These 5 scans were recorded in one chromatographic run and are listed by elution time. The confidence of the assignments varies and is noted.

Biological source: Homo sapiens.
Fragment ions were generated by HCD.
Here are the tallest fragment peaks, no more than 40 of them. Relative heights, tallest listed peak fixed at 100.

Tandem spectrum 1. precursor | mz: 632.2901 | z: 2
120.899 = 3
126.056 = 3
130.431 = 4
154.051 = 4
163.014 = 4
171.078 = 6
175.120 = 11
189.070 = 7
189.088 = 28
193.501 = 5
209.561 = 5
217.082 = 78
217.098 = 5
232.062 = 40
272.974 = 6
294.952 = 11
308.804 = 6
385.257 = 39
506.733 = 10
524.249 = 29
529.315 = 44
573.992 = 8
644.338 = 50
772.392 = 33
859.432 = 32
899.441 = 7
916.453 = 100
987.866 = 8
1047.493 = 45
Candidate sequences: {"SEMGSQDGSPLR": "99%"}
Elemental formula: C49H82N16O21S
Calculated monoisotopic mass: 1262.5561 Da
Explained intensity: 78%
Bond coverage: 8 of 11
From protein: Glutathione hydrolase 7 (GGT7, Q9UJ14)
Position in protein: 75-86
Peak identities:
mz,ion
175.120,y1
189.070,internal-MG
189.088,a2
217.082,b2
385.257,y3
524.249,y10 2+
529.315,y5
644.338,y6
772.392,y7
859.432,y8
916.453,y9
1047.493,y10

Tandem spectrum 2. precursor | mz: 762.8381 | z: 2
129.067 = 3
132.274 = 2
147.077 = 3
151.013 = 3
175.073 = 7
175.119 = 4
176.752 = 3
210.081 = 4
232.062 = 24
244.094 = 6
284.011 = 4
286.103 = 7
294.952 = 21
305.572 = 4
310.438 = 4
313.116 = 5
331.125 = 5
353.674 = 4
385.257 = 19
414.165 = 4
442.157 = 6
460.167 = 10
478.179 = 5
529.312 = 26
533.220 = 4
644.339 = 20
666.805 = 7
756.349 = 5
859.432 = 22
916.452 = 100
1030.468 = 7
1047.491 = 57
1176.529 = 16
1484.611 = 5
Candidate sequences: {"SSSSEMGSQDGSPLR": "99%"}
Elemental formula: C58H97N19O27S
Calculated monoisotopic mass: 1523.6522 Da
Explained intensity: 73%
Bond coverage: 9 of 14
From protein: Glutathione hydrolase 7 (GGT7, Q9UJ14)
Position in protein: 72-86
Peak identities:
mz,ion
147.077,a2
175.073,b2
175.119,y1
244.094,b3-H2O
331.125,b4-H2O
385.257,y3
460.167,b5-H2O
478.179,b5
529.312,y5
644.339,y6
666.805,y13-H2O 2+
859.432,y8
916.452,y9
1030.468,y10-NH3
1047.491,y10
1176.529,y11

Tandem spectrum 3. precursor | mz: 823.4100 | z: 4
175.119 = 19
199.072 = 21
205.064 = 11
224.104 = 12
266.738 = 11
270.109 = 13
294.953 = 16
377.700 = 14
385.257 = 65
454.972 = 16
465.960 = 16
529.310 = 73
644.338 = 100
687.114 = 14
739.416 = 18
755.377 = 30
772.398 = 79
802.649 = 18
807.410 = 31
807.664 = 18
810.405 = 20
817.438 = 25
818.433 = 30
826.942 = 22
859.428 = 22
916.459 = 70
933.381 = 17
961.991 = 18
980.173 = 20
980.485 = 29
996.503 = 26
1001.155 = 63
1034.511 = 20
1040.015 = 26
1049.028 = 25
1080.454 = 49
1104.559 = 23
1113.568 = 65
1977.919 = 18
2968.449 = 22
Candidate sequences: {"(ac)-DPDSFLKSARLQRLPSSSSEMGSQDGSPLR": "60%"}
Peak identities:
mz,ion
175.119,y1
377.700,y7-H2O 2+
385.257,y3
529.310,y5
644.338,y6
755.377,y7-NH3
772.398,y7
826.942,b14-NH3 2+
859.428,y8
916.459,y9
1113.568,b20-H2O 2+

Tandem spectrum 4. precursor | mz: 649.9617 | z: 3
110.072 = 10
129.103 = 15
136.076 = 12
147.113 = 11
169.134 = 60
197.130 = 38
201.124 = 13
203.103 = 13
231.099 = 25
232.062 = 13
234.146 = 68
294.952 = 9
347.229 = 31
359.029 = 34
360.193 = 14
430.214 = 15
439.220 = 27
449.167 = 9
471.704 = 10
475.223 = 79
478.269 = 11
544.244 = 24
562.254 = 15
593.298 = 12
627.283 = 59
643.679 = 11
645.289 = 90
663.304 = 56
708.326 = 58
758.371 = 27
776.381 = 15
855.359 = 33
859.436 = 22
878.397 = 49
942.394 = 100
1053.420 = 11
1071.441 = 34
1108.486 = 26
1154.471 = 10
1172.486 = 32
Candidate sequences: {"PVYDSTITESM(ox)DDMLSK": "99%"}
Elemental formula: C81H130N18O33S2
Calculated monoisotopic mass: 1946.8489 Da
Explained intensity: 83%
Bond coverage: 15 of 16
From protein: Glutathione hydrolase 7 (GGT7, Q9UJ14)
Position in protein: 425-441
Peak identities:
mz,ion
129.103,y1-H2O
136.076,imm(Y)
147.113,y1
169.134,a2
197.130,b2
201.124,internal-LS
203.103,internal-TE-CO
231.099,internal-TE
234.146,y2
347.229,y3
360.193,b3
471.704,y8 2+
475.223,b4
478.269,y4
544.244,b5-H2O
562.254,b5
593.298,y5
645.289,b6-H2O
663.304,b6
708.326,y6
758.371,b7-H2O
776.381,b7
855.359,y7
878.397,y8-CH4SO
942.394,y8
1053.420,y9-H2O
1071.441,y9
1108.486,y10-CH4SO
1154.471,y10-H2O
1172.486,y10

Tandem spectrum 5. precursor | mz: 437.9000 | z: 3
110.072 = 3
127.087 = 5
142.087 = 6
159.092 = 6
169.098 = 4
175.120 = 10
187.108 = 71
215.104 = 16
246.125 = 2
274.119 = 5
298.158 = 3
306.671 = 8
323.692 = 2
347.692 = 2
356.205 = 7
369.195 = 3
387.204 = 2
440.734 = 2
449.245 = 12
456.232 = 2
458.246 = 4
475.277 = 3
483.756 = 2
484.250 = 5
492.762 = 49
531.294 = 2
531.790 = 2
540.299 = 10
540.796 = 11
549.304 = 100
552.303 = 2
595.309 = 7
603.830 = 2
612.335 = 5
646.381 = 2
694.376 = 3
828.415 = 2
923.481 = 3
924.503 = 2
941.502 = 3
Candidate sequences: {"DVLSWVHGSRR": "90%"}
Elemental formula: C57H90N20O16
Calculated monoisotopic mass: 1310.6844 Da
Explained intensity: 90%
Bond coverage: 7 of 10
From protein: Glutathione hydrolase 7 (GGT7, Q9UJ14)
Position in protein: 630-640
Peak identities:
mz,ion
110.072,imm(H)
159.092,imm(W)
175.120,y1
187.108,a2
215.104,b2
246.125,internal-SW-CO
274.119,internal-SW
298.158,y5-NH3 2+
306.671,y5 2+
347.692,y6-NH3 2+
356.205,y6 2+
369.195,internal-LSW-H2O
387.204,internal-LSW
440.734,y7-NH3 2+
449.245,y7 2+
458.246,y4-NH3
475.277,y4
483.756,y8-H2O 2+
484.250,y8-NH3 2+
492.762,y8 2+
540.299,y9-H2O 2+
540.796,y9-NH3 2+
549.304,y9 2+
595.309,y5-NH3
612.335,y5
694.376,y6-NH3